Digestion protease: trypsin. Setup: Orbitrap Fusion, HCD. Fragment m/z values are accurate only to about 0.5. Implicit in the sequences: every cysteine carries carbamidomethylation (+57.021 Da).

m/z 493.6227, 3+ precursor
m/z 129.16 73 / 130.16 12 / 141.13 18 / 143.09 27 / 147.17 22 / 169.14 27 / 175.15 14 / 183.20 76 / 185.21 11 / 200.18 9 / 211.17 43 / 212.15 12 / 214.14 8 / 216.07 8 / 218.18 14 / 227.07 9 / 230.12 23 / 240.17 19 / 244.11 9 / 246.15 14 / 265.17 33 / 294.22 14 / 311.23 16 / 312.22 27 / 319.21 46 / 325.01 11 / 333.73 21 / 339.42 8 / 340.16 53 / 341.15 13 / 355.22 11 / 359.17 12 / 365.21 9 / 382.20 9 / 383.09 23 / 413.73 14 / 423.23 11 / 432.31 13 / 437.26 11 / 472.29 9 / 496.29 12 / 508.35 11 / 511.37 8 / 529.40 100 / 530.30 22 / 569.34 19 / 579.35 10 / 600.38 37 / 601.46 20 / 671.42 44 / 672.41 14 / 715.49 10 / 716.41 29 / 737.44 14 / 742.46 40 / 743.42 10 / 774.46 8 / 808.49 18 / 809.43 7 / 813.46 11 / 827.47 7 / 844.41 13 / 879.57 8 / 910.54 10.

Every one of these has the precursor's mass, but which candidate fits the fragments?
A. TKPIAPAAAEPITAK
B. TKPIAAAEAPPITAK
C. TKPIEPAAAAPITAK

C, sequence TKPIEPAAAAPITAK. Tally of matched b and y ions: 10 for A, 9 for B and 17 for C.

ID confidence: 99%
Fragment matches:
147.17 → y1 +K
218.18 → y2 +A
319.21 → y3 +T
432.31 → y4 +I
529.40 → y5 +P
265.17 → y5++
600.38 → y6 +A
671.42 → y7 +A
742.46 → y8 +A
813.46 → y9 +A
910.54 → y10 +P
230.12 → b2 +TK
569.34 → b5 +PIE
333.73 → b6++ +P
737.44 → b7 +A
808.49 → b8 +A
879.57 → b9 +A
129.16 → y1-H2O
200.18 → y2-H2O
423.23 → b4-NH3
530.30 → y5 iso1
672.41 → y7 iso1
743.42 → y8 iso1
809.43 → b8 iso1